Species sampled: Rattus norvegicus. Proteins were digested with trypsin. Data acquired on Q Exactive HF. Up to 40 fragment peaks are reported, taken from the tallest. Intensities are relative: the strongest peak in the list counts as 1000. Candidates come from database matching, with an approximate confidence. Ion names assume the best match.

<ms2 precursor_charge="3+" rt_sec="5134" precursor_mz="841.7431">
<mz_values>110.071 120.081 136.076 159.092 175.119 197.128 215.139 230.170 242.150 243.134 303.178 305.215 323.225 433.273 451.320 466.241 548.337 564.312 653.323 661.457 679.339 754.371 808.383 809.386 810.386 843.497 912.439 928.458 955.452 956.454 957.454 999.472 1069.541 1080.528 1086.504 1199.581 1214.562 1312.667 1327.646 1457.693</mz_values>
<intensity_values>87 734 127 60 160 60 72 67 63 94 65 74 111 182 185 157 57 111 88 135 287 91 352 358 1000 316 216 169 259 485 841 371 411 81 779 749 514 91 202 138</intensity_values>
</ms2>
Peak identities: 175.119 y1 +R, 303.178 y2 +Q, 466.241 y3 +Y, 810.386 y6 +GTW, 433.273 b1 +(tmtpro)-Q, 564.312 b2 +M, 679.339 b3 +D, 808.383 b4 +E, 955.452 b5 +F, 120.081 imm F, 136.076 imm Y, 159.092 imm W, 305.215 whole tag, 809.386 b4 isotope
Peptide: (tmtpro)-QMDEFIEIQSSTGTWYQR (prob. 99%)
Modified residues: a TMTpro tag on the N-terminus
Share of listed intensity explained: 38%
Cleavages seen: 9 of 17
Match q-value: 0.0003
From protein: Synaptic vesicle glycoprotein 2B (Sv2b, Q63564)
Observed mass: 2522.207 Da
Residues whose order the peaks leave open: I6-T12, G13-W15